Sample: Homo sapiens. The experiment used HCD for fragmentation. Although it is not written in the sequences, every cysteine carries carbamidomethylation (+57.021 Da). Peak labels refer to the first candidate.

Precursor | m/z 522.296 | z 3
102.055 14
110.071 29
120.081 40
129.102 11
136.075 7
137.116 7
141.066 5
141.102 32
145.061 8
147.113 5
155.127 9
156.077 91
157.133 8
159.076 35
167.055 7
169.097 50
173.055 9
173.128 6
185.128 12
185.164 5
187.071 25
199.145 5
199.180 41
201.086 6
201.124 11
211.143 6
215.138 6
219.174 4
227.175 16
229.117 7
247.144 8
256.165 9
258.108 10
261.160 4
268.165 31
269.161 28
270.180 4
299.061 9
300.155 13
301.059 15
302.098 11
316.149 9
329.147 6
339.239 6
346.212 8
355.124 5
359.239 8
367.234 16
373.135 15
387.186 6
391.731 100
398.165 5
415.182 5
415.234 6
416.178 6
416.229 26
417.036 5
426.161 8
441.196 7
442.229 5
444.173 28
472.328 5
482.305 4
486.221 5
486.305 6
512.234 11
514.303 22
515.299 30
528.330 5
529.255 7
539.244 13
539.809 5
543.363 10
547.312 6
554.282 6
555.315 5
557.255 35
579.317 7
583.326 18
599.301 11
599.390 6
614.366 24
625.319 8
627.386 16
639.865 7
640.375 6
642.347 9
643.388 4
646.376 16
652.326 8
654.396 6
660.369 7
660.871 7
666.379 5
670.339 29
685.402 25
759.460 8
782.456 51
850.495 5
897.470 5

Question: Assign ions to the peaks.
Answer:
156.077,y1
269.161,y2
416.229,y3
515.299,y4
614.366,y5
685.402,y6
782.456,y7
391.731,y7++
227.175,b2
599.301,b6
670.339,b7
652.326,b7-H2O
199.180,a2
642.347,a7
256.165,internal AAL
258.108,internal GEA
268.165,internal PAV
270.180,internal AVV
302.098,internal DGE
329.147,internal GEAA
346.212,internal VVF
367.234,internal PAVV
373.135,internal DGEA
415.182,internal LDGE
514.303,internal PAVVF
627.386,internal PAVVFL
102.055,E immonium
110.071,H immonium
120.081,F immonium

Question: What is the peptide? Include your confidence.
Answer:
1. LLDGEAALPAVVFLH (high, 99%)

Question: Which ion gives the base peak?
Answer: Ion y7++ is the peak at m/z 391.731: the last 7 residues (PAVVFLH), charge 2+.